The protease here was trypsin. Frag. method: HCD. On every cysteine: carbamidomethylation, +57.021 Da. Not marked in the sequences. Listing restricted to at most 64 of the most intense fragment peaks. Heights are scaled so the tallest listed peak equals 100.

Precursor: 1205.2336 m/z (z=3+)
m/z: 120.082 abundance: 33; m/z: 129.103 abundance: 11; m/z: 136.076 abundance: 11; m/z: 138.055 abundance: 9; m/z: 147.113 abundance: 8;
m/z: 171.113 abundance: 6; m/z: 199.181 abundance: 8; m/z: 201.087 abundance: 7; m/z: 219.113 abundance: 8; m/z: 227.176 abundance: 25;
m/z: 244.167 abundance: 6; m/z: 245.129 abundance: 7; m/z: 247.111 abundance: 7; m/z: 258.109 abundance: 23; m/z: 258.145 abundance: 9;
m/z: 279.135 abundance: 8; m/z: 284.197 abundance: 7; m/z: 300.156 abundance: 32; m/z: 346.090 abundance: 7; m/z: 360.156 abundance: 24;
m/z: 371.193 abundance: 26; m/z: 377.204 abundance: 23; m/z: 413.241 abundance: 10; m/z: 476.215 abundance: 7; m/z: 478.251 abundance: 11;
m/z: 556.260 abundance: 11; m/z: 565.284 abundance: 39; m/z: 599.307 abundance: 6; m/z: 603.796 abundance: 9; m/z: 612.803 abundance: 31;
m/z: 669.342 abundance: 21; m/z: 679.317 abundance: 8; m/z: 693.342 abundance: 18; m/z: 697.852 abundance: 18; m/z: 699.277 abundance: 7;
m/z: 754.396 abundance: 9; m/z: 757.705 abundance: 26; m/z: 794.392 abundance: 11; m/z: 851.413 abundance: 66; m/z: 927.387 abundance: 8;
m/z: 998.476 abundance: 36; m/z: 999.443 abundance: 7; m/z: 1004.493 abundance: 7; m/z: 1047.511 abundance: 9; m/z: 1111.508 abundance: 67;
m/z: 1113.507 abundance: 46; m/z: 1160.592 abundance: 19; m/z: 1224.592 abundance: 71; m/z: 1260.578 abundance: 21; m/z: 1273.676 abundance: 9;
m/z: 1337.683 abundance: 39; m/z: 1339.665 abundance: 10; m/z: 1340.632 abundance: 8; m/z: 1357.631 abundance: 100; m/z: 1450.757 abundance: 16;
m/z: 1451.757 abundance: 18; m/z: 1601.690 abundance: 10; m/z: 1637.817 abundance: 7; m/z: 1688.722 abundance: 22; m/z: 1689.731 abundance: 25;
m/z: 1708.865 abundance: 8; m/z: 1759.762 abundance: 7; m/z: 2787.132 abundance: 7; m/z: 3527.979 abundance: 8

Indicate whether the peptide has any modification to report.
Yep: oxidation on M2.

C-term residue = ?
Lysine, symbol K.

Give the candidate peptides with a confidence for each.
VM(ox)EDAHLDAILILGEAFASDEPFDFGTQSTTEK
ID confidence: 99%
Also possible: n/a

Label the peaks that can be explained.
147.113 [y1] | 377.204 [y3] | 478.251 [y4] | 565.284 [y5] | 693.342 [y6] | 794.392 [y7] | 851.413 [y8] | 998.476 [y9] | 1113.507 [y10] | 1260.578 [y11] | 1357.631 [y12] | 679.317 [y12(2+)] | 1601.690 [y14] | 1688.722 [y15] | 1759.762 [y16] | 247.111 [b2] | 699.277 [b6] | 927.387 [b8] | 1111.508 [b10] | 556.260 [b10(2+)] | 1224.592 [b11] | 612.803 [b11(2+)] | 1337.683 [b12] | 669.342 [b12(2+)] | 1450.757 [b13] | 754.396 [b14(2+)] | 129.103 [y1-H2O] | 258.145 [y2-H2O] | 1047.511 [b10-CH4SO] | 1160.592 [b11-CH4SO] | 603.796 [b11-H2O(2+)] | 1273.676 [b12-CH4SO] | 219.113 [a2] | 171.113 [int. LG] | 199.181 [int. IL-CO] | 201.087 [int. EA] | 227.176 [int. IL] | 245.129 [int. PF] | 258.109 [int. GEA] | 284.197 [int. ILG] | 300.156 [int. LDA] | 360.156 [int. PFD] | 371.193 [int. LGEA] | 413.241 [int. LDAI] | 120.082 [F immonium] | 1451.757 [b13+i] | 1689.731 [y15+i]

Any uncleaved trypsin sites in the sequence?
No, none.

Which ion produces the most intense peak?
m/z 1357.631 is due to y12, that is, the last 12 residues (PFDFGTQSTTEK), charge 1+.